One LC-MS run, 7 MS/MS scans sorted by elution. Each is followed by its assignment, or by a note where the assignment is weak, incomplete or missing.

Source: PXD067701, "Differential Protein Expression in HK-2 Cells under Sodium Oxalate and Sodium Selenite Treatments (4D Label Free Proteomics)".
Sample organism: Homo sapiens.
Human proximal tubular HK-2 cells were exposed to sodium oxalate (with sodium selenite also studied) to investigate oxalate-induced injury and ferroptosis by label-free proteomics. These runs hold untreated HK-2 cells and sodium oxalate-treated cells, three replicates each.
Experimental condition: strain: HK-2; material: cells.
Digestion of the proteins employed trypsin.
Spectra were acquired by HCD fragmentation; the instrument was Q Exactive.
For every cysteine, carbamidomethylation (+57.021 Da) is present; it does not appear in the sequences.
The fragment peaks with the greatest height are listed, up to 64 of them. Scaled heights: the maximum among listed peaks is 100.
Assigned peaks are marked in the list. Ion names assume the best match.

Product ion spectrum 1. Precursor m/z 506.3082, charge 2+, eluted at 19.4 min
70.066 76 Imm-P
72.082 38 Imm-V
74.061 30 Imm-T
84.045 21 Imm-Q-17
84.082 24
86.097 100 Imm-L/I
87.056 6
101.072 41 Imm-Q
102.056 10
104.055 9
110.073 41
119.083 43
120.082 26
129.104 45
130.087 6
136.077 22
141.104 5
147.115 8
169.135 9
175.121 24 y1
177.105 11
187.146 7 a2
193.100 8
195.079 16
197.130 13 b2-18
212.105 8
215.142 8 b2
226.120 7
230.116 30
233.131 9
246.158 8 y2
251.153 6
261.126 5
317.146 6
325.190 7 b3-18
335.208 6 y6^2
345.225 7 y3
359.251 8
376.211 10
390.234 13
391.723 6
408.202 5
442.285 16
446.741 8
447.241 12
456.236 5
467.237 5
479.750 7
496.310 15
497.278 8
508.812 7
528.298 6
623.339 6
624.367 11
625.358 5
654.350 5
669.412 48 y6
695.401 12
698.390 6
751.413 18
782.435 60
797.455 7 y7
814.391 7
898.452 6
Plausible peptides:
#1 LTQPQVVAR: 60%
Measured neutral mass: 1010.602 Da

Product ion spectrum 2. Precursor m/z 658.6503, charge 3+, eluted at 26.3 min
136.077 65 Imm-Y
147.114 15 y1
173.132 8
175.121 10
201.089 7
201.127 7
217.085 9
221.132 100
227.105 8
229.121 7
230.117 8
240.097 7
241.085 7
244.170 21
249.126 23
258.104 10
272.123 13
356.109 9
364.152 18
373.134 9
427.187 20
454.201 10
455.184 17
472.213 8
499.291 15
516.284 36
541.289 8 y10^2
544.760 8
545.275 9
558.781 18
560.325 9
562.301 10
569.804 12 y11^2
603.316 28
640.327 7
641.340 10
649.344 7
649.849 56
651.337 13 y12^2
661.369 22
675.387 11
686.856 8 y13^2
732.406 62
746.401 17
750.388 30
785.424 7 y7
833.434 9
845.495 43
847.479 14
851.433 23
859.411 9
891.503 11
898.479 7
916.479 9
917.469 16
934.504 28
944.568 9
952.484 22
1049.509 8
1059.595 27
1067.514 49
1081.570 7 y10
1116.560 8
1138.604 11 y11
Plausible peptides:
#1 YGYSMAYGPAQHAISTEK: 80%
Measured neutral mass: 1972.929 Da

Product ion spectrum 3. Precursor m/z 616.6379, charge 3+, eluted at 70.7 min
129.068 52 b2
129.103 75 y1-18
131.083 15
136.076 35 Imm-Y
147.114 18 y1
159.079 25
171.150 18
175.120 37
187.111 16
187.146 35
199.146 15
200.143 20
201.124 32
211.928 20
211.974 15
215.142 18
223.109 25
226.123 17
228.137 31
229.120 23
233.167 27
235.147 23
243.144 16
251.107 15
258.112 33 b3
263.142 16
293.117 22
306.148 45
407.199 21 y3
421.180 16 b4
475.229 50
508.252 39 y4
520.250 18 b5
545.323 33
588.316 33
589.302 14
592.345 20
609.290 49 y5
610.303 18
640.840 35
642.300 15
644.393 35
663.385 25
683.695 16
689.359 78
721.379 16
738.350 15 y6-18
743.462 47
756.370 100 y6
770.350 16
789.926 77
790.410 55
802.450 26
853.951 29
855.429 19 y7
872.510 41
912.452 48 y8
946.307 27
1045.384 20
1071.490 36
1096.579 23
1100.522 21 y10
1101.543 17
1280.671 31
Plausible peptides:
#1 GAEYVVESTGVFTTMEK: 99%
Explained intensity: 29%
Backbone bonds with an ion: 12 of 16
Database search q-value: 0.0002
Measured neutral mass: 1846.892 Da

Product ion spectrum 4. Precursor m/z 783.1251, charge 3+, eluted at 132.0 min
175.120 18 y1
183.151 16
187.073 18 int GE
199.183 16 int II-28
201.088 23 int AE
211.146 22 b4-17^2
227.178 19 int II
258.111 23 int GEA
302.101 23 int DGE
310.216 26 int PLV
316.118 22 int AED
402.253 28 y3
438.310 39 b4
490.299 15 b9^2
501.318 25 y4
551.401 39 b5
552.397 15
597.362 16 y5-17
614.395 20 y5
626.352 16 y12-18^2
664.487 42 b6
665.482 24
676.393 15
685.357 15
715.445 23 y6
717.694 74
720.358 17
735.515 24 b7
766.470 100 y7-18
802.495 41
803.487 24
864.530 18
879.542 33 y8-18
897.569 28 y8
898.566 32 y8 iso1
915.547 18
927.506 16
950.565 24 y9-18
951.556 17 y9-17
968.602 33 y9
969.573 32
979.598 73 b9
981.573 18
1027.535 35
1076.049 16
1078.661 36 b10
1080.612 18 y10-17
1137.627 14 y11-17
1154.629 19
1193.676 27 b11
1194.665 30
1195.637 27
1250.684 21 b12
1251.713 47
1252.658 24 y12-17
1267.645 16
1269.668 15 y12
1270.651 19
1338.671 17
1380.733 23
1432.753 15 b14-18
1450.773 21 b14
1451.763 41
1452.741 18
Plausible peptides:
#1 KPLVIIAEDVDGEALS[Dehydrated]TLVLNR: 50%
#2 KPLVIIAEDVDGE[Dehydrated]ALSTLVLNR: 5%
Measured neutral mass: 2346.353 Da

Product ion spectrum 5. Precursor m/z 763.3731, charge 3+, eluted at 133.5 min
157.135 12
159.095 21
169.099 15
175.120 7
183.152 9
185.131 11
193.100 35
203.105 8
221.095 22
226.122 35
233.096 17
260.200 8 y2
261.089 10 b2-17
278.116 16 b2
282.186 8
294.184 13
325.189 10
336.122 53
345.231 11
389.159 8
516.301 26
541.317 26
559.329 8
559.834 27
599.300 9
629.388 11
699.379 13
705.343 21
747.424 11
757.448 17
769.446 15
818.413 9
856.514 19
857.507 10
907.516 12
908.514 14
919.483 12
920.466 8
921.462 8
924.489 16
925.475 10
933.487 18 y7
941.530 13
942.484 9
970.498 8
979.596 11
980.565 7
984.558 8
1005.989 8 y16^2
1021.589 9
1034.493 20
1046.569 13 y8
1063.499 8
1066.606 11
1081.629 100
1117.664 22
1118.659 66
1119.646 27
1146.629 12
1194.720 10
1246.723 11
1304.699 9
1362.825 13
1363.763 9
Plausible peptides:
#1 YNEGDYYHTVLWMEQVLK: 60%
Measured neutral mass: 2287.097 Da

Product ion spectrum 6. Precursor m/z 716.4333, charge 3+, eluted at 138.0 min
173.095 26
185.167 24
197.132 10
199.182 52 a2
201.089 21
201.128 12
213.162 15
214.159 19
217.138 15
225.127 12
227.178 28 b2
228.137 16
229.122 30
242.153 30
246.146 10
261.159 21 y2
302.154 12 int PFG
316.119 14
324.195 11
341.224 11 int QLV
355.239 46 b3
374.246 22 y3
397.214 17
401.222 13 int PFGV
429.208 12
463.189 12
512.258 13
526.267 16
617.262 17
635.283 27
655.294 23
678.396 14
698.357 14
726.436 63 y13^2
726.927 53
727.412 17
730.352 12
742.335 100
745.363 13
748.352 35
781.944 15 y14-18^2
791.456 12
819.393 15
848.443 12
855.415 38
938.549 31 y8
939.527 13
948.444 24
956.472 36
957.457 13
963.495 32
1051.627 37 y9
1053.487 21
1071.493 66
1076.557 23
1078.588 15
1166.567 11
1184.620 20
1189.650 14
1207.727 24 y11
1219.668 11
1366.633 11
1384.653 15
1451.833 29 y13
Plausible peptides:
#1 LLQLVEPFGVISNHLILNK: 90%
Explained intensity: 27%
Backbone bonds with an ion: 8 of 18
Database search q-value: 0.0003
Measured neutral mass: 2146.278 Da

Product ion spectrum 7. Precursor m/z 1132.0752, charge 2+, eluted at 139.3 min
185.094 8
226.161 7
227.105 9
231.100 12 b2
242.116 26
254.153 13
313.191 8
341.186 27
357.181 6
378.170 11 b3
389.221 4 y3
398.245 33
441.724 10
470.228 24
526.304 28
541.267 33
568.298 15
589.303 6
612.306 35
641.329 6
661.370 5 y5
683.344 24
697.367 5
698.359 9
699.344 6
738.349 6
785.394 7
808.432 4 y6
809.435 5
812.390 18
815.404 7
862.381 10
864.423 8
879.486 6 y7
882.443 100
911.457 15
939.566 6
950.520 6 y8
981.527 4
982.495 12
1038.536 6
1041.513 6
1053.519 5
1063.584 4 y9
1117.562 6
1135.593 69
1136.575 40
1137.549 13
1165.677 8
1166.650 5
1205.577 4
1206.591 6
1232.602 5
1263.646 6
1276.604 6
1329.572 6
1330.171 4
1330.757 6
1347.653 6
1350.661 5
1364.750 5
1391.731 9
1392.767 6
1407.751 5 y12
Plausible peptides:
#1 TEFLSFMNTELAAFTK[Carbamyl]NQK: 25%
#2 TEFLSFMNTELAAFTKNQK[Carbamyl]: 10%
Measured neutral mass: 2262.136 Da